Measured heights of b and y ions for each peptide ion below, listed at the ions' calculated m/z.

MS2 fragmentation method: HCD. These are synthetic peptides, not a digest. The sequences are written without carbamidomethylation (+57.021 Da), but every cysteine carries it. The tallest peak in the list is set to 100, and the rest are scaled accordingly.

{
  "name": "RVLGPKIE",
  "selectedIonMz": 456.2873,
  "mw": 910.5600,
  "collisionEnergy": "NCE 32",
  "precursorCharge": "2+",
  "ms2": [[148.060,11,"y1"],[256.177,4,"b2"],[261.145,24,"y2"],[262.171,2,"b5²⁺"],[326.219,19,"b6²⁺"],[369.261,23,"b3"],[382.761,58,"b7²⁺"],[389.239,2,"y3"],[426.282,98,"b4"],[486.292,2,"y4"],[523.335,13,"b5"],[651.430,100,"b6"],[656.398,1,"y6"],[764.514,2,"b7"]]
}

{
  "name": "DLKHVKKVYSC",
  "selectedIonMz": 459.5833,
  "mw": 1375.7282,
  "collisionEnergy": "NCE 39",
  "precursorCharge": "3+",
  "ms2": [[179.048,100,"y1"],[229.118,4,"b2"],[247.640,1,"b4²⁺"],[266.081,26,"y2"],[357.213,2,"b3"],[425.269,2,"b7²⁺"],[429.144,3,"y3"],[474.803,2,"b8²⁺"],[494.272,5,"b4"],[510.768,6,"y8²⁺"],[556.335,1,"b9²⁺"],[574.816,2,"y9²⁺"],[593.341,8,"b5"],[656.307,4,"y5"],[721.436,1,"b6"],[784.402,5,"y6"],[883.471,3,"y7"]]
}

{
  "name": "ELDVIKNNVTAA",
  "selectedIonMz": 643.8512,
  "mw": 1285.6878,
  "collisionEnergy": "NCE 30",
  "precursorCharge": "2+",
  "ms2": [[161.092,100,"y2"],[243.134,55,"b2"],[262.140,50,"y3"],[358.161,77,"b3"],[457.229,64,"b4"],[463.751,19,"b8²⁺"],[513.285,12,"b9²⁺"],[563.809,21,"b10²⁺"],[570.313,33,"b5"],[698.408,6,"b6"],[717.389,55,"y7"],[812.451,13,"b7"],[830.473,55,"y8"],[926.494,51,"b8"],[929.541,17,"y9"],[1025.563,34,"b9"],[1044.568,35,"y10"],[1126.610,11,"b10"]]
}

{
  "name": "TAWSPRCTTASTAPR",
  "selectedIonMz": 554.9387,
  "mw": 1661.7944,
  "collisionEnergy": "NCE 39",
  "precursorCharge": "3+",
  "ms2": [[173.092,36,"b2"],[175.119,41,"y1"],[272.172,15,"y2"],[343.209,12,"y3"],[444.257,13,"y4"],[531.289,29,"y5"],[602.326,20,"y6"],[609.306,63,"y11²⁺"],[652.822,79,"y12²⁺"],[703.373,11,"y7"],[745.862,100,"y13²⁺"],[781.381,11,"y14²⁺"],[804.421,9,"y8"],[964.452,18,"y9"],[1219.552,5,"b11"]]
}

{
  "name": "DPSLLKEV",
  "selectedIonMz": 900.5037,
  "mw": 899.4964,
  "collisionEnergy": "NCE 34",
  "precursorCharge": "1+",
  "ms2": [[213.087,21,"b2"],[247.129,3,"y2"],[300.119,100,"b3"],[375.224,87,"y3"],[413.203,74,"b4"],[488.308,26,"y4"],[526.287,72,"b5"],[601.392,7,"y5"],[654.382,7,"b6"],[688.424,6,"y6"],[783.425,29,"b7"],[785.477,57,"y7"]]
}

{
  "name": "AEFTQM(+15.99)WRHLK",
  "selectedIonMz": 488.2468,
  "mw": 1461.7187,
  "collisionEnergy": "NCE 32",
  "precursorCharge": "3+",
  "ms2": [[147.113,19,"y1"],[201.087,61,"b2"],[260.197,15,"y2"],[348.155,1,"b3"],[397.256,8,"y3"],[443.739,6,"y6²⁺"],[507.769,19,"y7²⁺"],[553.357,8,"y4"],[558.293,49,"y8²⁺"],[631.827,100,"y9²⁺"],[696.348,17,"y10²⁺"],[739.436,12,"y5"],[886.472,8,"y6"],[1014.530,5,"y7"],[1115.578,1,"y8"]]
}

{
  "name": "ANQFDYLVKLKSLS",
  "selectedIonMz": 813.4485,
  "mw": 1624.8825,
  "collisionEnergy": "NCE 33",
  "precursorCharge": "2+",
  "ms2": [[106.050,2,"y1"],[186.087,64,"b2"],[219.134,11,"y2"],[306.166,4,"y3"],[314.146,100,"b3"],[434.261,55,"y4"],[444.300,2,"y8²⁺"],[461.214,16,"b4"],[525.832,6,"y9²⁺"],[547.345,29,"y5"],[576.241,13,"b5"],[583.345,2,"y10²⁺"],[656.879,3,"y11²⁺"],[660.869,2,"b11²⁺"],[675.440,69,"y6"],[704.385,13,"b12²⁺"],[720.909,7,"y12²⁺"],[739.305,13,"b6"],[760.927,4,"b13²⁺"],[774.508,37,"y7"],[777.930,3,"y13²⁺"],[852.389,11,"b7"],[887.592,21,"y8"],[951.457,7,"b8"],[1050.656,20,"y9"],[1165.683,27,"y10"],[1192.636,14,"b10"],[1312.751,19,"y11"],[1440.810,3,"y12"]]
}